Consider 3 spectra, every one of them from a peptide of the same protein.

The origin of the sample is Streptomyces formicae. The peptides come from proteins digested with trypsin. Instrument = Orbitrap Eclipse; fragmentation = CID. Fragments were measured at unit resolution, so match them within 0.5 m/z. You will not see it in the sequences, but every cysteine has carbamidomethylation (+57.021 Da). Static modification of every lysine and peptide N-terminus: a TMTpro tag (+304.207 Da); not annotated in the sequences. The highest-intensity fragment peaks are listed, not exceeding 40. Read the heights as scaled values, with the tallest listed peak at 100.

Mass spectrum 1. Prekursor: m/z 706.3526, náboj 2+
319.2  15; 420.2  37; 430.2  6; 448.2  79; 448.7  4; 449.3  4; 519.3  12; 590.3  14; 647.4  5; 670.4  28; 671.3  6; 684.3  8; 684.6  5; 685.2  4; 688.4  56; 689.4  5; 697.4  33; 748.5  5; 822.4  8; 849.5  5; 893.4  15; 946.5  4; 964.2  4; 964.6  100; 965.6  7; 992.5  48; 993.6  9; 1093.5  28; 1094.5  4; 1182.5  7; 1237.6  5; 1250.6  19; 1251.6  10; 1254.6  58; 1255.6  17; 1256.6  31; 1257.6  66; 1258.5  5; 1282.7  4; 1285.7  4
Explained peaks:
y3 +GSR 319.2
y4 +E 448.2
y8 822.4
y9 +A 893.4
y10 +V 992.5
b1 +D 420.2
b2 +V 519.3
b3 +A 590.3
b4 +G 647.4
b5 +T 748.5
b6 +T 849.5
b7 +D 964.6
b8 +E 1093.5
b10 +GS 1237.6
y4-H2O 430.2
b7-H2O 946.5
p-H2O++ 697.4
b7 isotope 965.6
y10 isotope 993.6
b8 isotope 1094.5
Best hit: DVAGTTDEGSR
Match probability: 0.99
Other contenders: none

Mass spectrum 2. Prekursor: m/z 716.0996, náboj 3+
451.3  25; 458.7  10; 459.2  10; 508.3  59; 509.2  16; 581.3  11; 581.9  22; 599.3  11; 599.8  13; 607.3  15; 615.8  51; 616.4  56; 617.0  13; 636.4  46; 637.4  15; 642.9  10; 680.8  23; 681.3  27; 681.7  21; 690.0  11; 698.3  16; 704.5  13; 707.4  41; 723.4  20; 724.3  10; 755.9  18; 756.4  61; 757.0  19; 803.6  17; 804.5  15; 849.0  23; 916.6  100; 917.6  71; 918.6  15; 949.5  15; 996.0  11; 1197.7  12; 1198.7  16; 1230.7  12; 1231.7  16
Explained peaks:
y1 +K 451.3
y2 +G 508.3
y3 +Q 636.4
y4 +A 707.4
y6 +NQ 949.5
y9 +PAI 1230.7
y9++ 616.4
b6 803.6
b7 +I 916.6
b10 +PAI 1197.7
b10++ 599.8
b13++ +NQA 756.4
y2 isotope 509.2
y3 isotope 637.4
b7 isotope 917.6
Best hit: ALGSLGIPAINQAQGK
Match probability: 0.99
Other contenders: none

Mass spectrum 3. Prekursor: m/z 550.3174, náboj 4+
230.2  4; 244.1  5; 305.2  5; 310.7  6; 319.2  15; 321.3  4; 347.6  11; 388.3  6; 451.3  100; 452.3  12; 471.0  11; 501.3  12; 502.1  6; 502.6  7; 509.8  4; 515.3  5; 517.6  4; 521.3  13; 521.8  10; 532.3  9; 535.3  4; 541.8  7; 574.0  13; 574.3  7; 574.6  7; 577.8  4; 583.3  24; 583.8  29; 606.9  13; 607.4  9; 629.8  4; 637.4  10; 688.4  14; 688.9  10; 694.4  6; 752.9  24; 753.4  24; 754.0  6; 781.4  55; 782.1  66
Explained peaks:
y1 +K 451.3
y2 +W 637.4
y2++ 319.2
y3 +G 694.4
y3++ 347.6
b8++ 606.9
b9++ +Y 688.4
b10++ +E 753.4
b11++ +G 781.4
y1 isotope 452.3
Best hit: LAELRPEVYEGWK
Match probability: 0.99
Other contenders: none

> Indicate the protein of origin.
TraB protein (KY5_2571, A0A291Q7A6).

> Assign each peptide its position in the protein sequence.
ALGSLGIPAINQAQGK (270-285), LAELRPEVYEGWK (688-700), DVAGTTDEGSR (717-727).

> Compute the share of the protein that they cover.
5%, that is 40 of 752 residues.